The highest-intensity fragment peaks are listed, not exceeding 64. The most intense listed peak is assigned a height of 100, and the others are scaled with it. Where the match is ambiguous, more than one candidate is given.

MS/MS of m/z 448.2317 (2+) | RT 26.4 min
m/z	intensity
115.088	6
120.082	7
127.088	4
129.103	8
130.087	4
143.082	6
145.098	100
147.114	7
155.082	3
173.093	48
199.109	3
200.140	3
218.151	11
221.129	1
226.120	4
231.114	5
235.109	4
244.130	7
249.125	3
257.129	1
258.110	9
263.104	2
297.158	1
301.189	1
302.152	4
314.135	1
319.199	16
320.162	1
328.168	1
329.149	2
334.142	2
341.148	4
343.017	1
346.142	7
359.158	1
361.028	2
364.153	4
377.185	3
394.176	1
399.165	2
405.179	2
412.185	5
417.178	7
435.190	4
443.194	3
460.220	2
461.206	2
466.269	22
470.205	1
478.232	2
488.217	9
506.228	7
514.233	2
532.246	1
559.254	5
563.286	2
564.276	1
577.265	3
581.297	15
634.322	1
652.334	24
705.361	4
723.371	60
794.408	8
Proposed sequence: TAAADFTAK (99%)
Modifications: none | Calculated mass: 894.4447 Da | Mass error: +4.6 ppm | Source protein: Serine-threonine kinase receptor-associated protein (STRAP, Q9Y3F4) | Species: Homo sapiens | Order not fixed by the main ion series: none
Interpreted peaks:
147.114,y1
218.151,y2
319.199,y3
466.269,y4
581.297,y5
652.334,y6
723.371,y7
794.408,y8
173.093,b2
244.130,b3
577.265,b6
129.103,y1-H2O
130.087,y1-NH3
200.140,y2-H2O
301.189,y3-H2O
563.286,y5-H2O
634.322,y6-H2O
705.361,y7-H2O
155.082,b2-H2O
226.120,b3-H2O
297.158,b4-H2O
412.185,b5-H2O
559.254,b6-H2O
145.098,a2
115.088,int(AA-CO)
143.082,int(AA)
221.129,int(FT-CO)
231.114,int(FT-H2O)
235.109,int(DF-CO)
249.125,int(FT)
258.110,int(AAD)
263.104,int(DF)
302.152,int(FTA-H2O)
320.162,int(FTA)
329.149,int(AAAD)
334.142,int(ADF)
346.142,int(DFT-H2O)
364.153,int(DFT)
405.179,int(AADF)
435.190,int(ADFT)
120.082,imm. F

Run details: The analysed material came from Homo sapiens. The peptide ions were fragmented by HCD.